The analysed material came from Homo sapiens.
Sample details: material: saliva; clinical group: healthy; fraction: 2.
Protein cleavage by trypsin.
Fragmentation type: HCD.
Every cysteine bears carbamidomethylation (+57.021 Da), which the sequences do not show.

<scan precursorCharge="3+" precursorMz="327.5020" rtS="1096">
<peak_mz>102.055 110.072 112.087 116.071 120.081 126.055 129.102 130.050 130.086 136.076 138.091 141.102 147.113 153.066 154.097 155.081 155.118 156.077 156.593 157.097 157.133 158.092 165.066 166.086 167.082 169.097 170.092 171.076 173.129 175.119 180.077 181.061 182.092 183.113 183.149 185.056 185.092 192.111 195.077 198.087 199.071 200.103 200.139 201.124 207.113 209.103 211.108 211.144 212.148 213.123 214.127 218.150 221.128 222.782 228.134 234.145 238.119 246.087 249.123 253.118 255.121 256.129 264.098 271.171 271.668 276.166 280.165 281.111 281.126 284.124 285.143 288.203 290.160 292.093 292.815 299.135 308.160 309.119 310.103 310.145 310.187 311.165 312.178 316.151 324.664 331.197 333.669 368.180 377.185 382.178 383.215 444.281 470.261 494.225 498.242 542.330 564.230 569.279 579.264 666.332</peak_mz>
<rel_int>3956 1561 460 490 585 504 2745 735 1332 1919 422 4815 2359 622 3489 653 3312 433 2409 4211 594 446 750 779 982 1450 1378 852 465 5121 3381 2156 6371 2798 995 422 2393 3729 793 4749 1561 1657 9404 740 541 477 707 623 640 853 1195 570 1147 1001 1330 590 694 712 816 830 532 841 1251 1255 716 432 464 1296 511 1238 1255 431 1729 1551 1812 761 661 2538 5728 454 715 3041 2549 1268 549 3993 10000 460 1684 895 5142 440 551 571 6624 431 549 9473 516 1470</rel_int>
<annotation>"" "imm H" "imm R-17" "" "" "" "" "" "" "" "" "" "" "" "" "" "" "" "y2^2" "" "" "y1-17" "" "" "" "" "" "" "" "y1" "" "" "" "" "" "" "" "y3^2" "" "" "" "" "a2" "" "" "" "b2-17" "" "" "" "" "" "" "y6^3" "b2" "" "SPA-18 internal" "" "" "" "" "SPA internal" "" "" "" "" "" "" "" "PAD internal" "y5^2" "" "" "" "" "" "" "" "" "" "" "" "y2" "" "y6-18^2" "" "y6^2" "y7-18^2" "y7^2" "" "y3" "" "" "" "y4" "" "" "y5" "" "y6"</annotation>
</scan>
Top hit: NISPADAHR (0.99)
PTMs: none
Elemental formula: C40H65N15O14
Calculated mass: 979.4835 Da
Mass error: +0.6 ppm
Explained intensity: 38%
Taxon: Homo sapiens